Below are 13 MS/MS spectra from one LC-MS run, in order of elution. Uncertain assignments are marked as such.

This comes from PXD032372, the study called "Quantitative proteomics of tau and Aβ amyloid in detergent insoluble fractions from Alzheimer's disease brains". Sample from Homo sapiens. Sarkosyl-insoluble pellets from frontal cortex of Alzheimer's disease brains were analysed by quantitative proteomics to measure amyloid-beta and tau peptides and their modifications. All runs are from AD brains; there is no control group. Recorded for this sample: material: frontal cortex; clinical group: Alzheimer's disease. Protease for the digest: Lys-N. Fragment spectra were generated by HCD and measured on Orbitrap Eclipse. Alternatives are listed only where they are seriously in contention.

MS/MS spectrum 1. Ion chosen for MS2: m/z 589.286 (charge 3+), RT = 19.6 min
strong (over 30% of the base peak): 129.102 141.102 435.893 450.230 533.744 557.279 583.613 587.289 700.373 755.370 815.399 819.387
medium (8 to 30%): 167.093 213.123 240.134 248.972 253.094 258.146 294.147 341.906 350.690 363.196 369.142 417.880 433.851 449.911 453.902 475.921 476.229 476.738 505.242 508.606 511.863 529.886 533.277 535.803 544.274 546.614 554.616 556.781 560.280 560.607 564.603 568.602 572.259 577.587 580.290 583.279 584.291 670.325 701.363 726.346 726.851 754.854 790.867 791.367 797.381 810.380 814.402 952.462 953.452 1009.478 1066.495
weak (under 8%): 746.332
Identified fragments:
363.196 → y3
450.230 → y4
587.289 → y5
294.147 → y5^2
700.373 → y6
350.690 → y6^2
815.399 → y7
952.462 → y8
476.738 → y8^2
533.277 → y9^2
754.854 → y12^2
819.387 → y13^2
258.146 → b2
572.259 → b4
814.402 → b6
476.229 → b7^2
1066.495 → b8
533.744 → b8^2
746.332 → y12-NH3^2
810.380 → y13-H2O^2
240.134 → b2-H2O
797.381 → b6-NH3
544.274 → a4
583.279 → precursor-H2O^3
583.613 → precursor-NH3^3
253.094 → int(HD)
Ranked matches:
1) KEE[+57.0215]QELHDIHSTRS - 0.55
2) KEEQE[+57.0215]LHDIHSTRS - 0.15

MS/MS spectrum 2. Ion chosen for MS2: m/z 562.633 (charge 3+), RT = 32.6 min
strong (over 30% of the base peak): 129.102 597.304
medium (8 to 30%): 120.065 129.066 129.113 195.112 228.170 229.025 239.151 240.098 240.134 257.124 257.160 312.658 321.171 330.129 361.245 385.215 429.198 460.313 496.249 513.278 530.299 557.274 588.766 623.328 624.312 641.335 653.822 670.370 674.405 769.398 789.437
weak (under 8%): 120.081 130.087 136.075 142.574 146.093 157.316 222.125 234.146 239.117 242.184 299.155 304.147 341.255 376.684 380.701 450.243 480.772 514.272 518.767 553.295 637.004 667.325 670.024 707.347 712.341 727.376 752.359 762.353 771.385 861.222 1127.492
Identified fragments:
120.065 → y1
361.245 → y3
460.313 → y4
674.405 → y6
789.437 → y7
257.160 → b2
385.215 → b3
513.278 → b4
641.335 → b5
321.171 → b5^2
769.398 → b6
1127.492 → b9
727.376 → b12^2
450.243 → y8-H2O^2
514.272 → y9-H2O^2
239.151 → b2-H2O
240.134 → b2-NH3
120.081 → b2-H2O^2
496.249 → b4-NH3
623.328 → b5-H2O
624.312 → b5-NH3
312.658 → b5-NH3^2
752.359 → b6-NH3
376.684 → b6-NH3^2
330.129 → int(N[+0.9840]DV)
341.255 → int(VKL)
429.198 → int(N[+0.9840]DVV)
Ranked matches:
1) KQQQQQQN[+0.9840]DVVKLT - 0.98
Cleavages seen: 12 of 13; Taxon: Homo sapiens

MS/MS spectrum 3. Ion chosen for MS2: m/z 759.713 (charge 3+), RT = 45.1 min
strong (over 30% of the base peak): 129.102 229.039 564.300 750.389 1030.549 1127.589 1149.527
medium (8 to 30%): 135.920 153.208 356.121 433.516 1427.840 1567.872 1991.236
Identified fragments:
1030.549 → y9
1127.589 → y10
564.300 → y10^2
1149.527 → b11
Ranked matches:
1) KSDSDKSSSQVPPILQETDKS selected as M+1 - 0.60

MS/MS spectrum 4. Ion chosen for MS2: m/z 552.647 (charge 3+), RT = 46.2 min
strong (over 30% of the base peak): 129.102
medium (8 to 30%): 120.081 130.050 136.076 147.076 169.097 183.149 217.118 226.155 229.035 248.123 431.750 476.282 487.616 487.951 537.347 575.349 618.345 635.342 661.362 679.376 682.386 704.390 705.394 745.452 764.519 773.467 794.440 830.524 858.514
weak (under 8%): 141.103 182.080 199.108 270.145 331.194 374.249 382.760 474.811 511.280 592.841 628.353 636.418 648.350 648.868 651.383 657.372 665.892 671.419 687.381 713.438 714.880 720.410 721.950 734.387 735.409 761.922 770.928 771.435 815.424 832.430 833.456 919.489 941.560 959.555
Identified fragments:
217.118 → y2
794.440 → y8
679.376 → y12^2
714.880 → y13^2
431.750 → b7^2
959.555 → b8
592.841 → b10^2
720.410 → b13^2
770.928 → b14^2
199.108 → y2-H2O
270.145 → y3-H2O
665.892 → y13-H3PO4^2
141.103 → b3-H2O^2
764.519 → b7-H3PO4
382.760 → b7-H3PO4^2
671.419 → b13-H3PO4^2
721.950 → b14-H3PO4^2
761.922 → b14-H2O^2
771.435 → b14^2 13C
Ranked matches:
1) KVAIIRT[+79.9663]PPKSPATP - 0.65

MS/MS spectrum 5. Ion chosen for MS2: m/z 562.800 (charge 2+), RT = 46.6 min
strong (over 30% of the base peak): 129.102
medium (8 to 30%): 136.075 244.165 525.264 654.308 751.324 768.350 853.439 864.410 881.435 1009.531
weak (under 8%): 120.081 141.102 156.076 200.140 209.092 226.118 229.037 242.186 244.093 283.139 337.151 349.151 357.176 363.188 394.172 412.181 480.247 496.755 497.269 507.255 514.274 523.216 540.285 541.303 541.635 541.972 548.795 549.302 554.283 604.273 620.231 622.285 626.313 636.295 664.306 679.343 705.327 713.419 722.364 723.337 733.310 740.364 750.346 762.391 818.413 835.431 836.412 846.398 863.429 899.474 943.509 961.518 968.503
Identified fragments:
244.165 → y2
713.419 → y6
899.474 → y8
226.118 → b2
283.139 → b3
412.181 → b4
525.264 → b5
654.308 → b6
768.350 → b7
881.435 → b8
1009.531 → b9
209.092 → b2-NH3
394.172 → b4-H2O
507.255 → b5-H2O
636.295 → b6-H2O
750.346 → b7-H2O
751.324 → b7-NH3
863.429 → b8-H2O
864.410 → b8-NH3
496.755 → b9-NH3^2
497.269 → a5
626.313 → a6
853.439 → a8
554.283 → precursor-NH3^2
242.186 → int(IK)
244.093 → int(EN)
357.176 → int(LEN)
Ranked matches:
1) KN[-17.0265]GELENIKP - 0.75

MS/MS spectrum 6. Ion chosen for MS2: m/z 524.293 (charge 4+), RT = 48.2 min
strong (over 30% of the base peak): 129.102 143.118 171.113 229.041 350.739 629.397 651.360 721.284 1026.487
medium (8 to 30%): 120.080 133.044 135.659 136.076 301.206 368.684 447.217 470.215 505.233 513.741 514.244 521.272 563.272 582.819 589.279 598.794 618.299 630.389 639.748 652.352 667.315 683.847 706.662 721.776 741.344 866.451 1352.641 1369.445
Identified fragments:
651.360 → y5
866.451 → y7
1026.487 → y8
513.741 → y8^2
563.272 → y9^2
598.794 → y10^2
683.847 → y12^2
129.102 → b2^2
629.397 → b6
505.233 → y8-NH3^2
171.113 → b3-NH3^2
133.044 → immonium C(cam)
514.244 → y8^2 13C
Ranked matches:
1) KKTTGLVGLAVC[+57.0215]NTPHERL - 0.90
Cleavages seen: 8 of 18; Taxon: Homo sapiens; Specificity: one end was not made by the enzyme

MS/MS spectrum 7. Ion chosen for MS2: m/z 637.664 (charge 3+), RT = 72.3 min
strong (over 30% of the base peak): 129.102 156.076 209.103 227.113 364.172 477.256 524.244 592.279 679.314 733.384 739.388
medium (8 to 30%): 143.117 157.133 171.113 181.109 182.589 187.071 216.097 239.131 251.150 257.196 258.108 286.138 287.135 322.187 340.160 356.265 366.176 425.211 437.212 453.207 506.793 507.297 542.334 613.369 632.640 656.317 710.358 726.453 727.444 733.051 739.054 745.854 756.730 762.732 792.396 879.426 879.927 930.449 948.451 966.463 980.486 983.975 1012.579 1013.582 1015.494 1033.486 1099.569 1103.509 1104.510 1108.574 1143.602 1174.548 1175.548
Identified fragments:
257.196 → b2
129.102 → b2^2
356.265 → b3
542.334 → b5
613.369 → b6
726.453 → b7
1012.579 → b10
506.793 → b10^2
507.297 → b10^2 13C
1013.582 → b10 13C
Ranked matches:
1) KKVADALTNAVAHVDDM[+15.9949]P - 0.50

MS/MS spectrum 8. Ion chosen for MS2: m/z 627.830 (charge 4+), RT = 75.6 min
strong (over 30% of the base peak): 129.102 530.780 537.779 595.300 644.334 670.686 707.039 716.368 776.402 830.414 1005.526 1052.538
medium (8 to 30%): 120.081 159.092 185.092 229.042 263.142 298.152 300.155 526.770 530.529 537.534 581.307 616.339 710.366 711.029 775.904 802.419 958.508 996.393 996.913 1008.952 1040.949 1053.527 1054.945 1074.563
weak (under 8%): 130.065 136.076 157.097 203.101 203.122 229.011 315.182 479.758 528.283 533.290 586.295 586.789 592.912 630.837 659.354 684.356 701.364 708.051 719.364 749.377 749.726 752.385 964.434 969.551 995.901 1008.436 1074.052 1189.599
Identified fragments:
263.142 → y2
775.904 → y14^2
644.334 → b6
830.414 → b7
958.508 → b8
479.758 → b8^2
528.283 → b9^2
1005.526 → b18^2
670.686 → b18^3
1074.052 → b19^2
716.368 → b19^3
616.339 → a6
802.419 → a7
159.092 → immonium W
776.402 → y14^2 13C
1074.563 → b19^2 13C
Ranked matches:
1) RALSSEWKPEIRLPSGSDHVML - 0.90
Cleavages seen: 7 of 21; Taxon: Homo sapiens; Specificity: one end was not made by the enzyme

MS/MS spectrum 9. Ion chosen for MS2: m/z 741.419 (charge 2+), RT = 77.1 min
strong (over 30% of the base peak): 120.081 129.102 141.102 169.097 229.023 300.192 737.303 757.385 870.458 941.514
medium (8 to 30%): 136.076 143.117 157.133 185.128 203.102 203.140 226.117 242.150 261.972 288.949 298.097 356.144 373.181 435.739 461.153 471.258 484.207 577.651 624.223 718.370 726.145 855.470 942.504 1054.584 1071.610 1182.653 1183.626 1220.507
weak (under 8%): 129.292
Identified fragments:
203.140 → y2
300.192 → y3
757.385 → b7
435.739 → b8^2
941.514 → b9
471.258 → b9^2
1054.584 → b10
1182.653 → b11
185.128 → y2-H2O
169.097 → b2-NH3
226.117 → int(QP)
242.150 → int(QI)
Ranked matches:
1) KGD[+57.0215]VTAQIALQPAL - 0.30

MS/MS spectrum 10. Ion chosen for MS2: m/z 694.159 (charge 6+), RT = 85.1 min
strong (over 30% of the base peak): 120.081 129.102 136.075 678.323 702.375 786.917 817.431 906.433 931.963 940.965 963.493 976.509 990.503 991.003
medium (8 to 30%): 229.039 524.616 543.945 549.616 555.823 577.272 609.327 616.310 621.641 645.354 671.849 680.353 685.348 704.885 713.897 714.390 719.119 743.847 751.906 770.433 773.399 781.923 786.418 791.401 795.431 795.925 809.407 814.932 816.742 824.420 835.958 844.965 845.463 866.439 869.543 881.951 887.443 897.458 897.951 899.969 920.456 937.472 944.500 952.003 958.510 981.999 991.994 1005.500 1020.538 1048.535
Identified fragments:
609.327 → y5
680.353 → y6
809.407 → y7
937.472 → y8
671.849 → b11^2
906.433 → b23^3
129.102 → y1-H2O
791.401 → y7-H2O
920.456 → y8-NH3
577.272 → y10-H2O^2
120.081 → immonium F
136.075 → immonium Y
Ranked matches:
1) KGDYFRYLAEVAC[+57.0215]GDDRKQTIDN[+0.9840]SQGAYQEAFDISK - 0.35
2) KGDYFRYLAEVAC[+57.0215]GDDRKQTIDNSQ[+0.9840]GAYQEAFDISK - 0.10
3) KGDYFRYLAEVAC[+57.0215]GDDRKQ[+0.9840]TIDNSQGAYQEAFDISK - 0.10

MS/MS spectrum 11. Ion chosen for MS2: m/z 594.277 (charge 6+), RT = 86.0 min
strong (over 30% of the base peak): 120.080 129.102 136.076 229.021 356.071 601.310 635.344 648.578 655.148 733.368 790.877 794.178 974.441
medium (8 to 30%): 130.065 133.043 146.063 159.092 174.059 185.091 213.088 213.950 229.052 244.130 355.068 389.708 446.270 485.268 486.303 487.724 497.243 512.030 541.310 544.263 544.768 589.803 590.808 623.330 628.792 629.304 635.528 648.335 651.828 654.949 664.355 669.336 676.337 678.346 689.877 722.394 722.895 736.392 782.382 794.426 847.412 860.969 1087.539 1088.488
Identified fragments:
601.310 → y9^2
651.828 → y10^2
733.368 → y11^2
790.877 → y12^2
847.412 → y13^2
782.382 → b6
628.792 → b10^2
120.080 → immonium F
133.043 → immonium C(cam)
136.076 → immonium Y
159.092 → immonium W
Ranked matches:
1) KRHC[+57.0215]AEPFTEYWTC[+57.0215]IDYTGQQLFRHC[+57.0215]R selected as M+1 - 0.90
Cleavages seen: 7 of 26; Taxon: Homo sapiens

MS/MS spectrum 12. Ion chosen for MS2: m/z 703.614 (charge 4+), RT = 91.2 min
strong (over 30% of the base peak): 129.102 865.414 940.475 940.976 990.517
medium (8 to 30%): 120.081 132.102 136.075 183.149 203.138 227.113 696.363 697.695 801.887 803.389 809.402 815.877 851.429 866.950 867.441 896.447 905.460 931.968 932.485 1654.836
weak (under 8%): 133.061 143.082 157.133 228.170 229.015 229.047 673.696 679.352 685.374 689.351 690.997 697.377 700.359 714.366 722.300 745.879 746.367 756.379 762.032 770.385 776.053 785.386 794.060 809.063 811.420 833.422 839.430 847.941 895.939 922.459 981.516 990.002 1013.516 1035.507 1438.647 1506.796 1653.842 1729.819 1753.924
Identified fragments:
132.102 → y1
905.460 → y15^2
990.517 → y17^2
866.950 → b16^2
896.447 → y15-H2O^2
981.516 → y17-H2O^2
120.081 → immonium F
Ranked matches:
1) KGDGM[+15.9949]RGLAVFISDIRNC[+57.0215]KSKEAEI selected as M+1 - 0.60

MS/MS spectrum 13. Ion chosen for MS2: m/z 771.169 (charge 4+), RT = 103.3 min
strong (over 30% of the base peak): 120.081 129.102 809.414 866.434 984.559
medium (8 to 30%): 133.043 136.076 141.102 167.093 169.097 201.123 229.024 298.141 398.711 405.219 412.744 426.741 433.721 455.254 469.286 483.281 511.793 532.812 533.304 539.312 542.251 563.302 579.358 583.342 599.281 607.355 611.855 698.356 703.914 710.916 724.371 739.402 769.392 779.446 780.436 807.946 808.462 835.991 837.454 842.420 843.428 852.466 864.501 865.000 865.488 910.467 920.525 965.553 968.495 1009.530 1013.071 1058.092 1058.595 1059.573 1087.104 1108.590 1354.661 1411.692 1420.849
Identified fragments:
599.281 → y5
698.356 → y6
769.392 → y7
866.434 → y8
433.721 → y8^2
1411.692 → y13
1009.530 → y19^2
579.358 → b5
739.402 → b6
852.466 → b7
426.741 → b7^2
965.553 → b8
483.281 → b8^2
532.812 → b9^2
583.342 → b10^2
1420.849 → b13
710.916 → b13^2
779.446 → b14^2
835.991 → b15^2
984.559 → b18^2
1058.092 → b19^2
141.102 → int(PA-CO)
169.097 → int(PA)
201.123 → int(LS)
298.141 → int(PAE)
120.081 → immonium F
133.043 → immonium C(cam)
1058.595 → b19^2 13C
Ranked matches:
1) KLLSHC[+57.0215]LLVTLAAHLPAEFTPAVH[+57.0215]ASLD - 0.55
2) KLLSHC[+57.0215]LLVTLAAHLPAEFTPAVHASLD[+57.0215] - 0.15